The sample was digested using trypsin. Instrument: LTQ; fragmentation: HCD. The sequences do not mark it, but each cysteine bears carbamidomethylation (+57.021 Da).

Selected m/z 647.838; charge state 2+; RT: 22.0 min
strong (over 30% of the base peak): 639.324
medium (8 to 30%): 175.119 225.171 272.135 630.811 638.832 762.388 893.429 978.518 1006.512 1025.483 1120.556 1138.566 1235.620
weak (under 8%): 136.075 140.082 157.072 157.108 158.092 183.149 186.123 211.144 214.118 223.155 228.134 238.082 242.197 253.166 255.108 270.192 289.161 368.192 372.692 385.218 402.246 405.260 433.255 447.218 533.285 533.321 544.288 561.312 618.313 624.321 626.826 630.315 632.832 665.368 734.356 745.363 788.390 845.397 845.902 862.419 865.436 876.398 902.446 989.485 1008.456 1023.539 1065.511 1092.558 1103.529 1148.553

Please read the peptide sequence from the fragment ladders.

Precursor (2+) at m/z 647.838: neutral mass 1293.661 Da.

y-ion series, C-terminus onward, starting at 19.018 (water plus a proton):
y1 175.119: +156.101 = R
y2 289.161: +114.042 = N
y3 402.246: +113.085 = L/I
y4 533.285: +131.039 = M
y6 734.356: +201.071 = possibly N + S
y7 862.419: +128.063 = Q
y8 1025.483: +163.064 = Y
y9 1138.566: +113.083 = L/I
From the final y ion to the full peptide (MH+): 156.10 = R

b series, N-terminal end first, starting from the mass of a proton (1.007):
b2 270.192: +269.185 = possibly L/I + R
b3 433.255: +163.063 = Y
b4 561.312: +128.057 = Q
b6 762.388: +201.076 = possibly N + S
b7 893.429: +131.041 = M
b8 1006.512: +113.083 = L/I
b9 1120.556: +114.044 = N
From the last b ion up to MH+ less water: 156.10 = R

Together the steps give RLYQ<gap 201.076>MLNR, with each open stretch written as its mass. Any L could be I.

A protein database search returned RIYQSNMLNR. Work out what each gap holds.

SN weighs 201.075, for the gap of 201.076.
The whole peptide comes to 1293.661 Da, against 1293.661 measured.

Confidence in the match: 99%
Annotation:
175.119: y1
289.161: y2
402.246: y3
533.285: y4
734.356: y6
862.419: y7
1025.483: y8
1138.566: y9
270.192: b2
433.255: b3
561.312: b4
762.388: b6
893.429: b7
447.218: b7(2+)
1006.512: b8
1120.556: b9
157.108: y1-18
158.092: y1-17
272.135: y2-17
385.218: y3-17
845.397: y7-17
1008.456: y8-17
253.166: b2-17
544.288: b4-17
745.363: b6-17
372.692: b6-18(2+)
876.398: b7-17
989.485: b8-17
1103.529: b9-17
242.197: a2
405.260: a3
533.321: a4
865.436: a7
978.518: a8
1092.558: a9
638.832: p-18(2+)
639.324: p-17(2+)
228.134: LN internal
136.075: immonium Y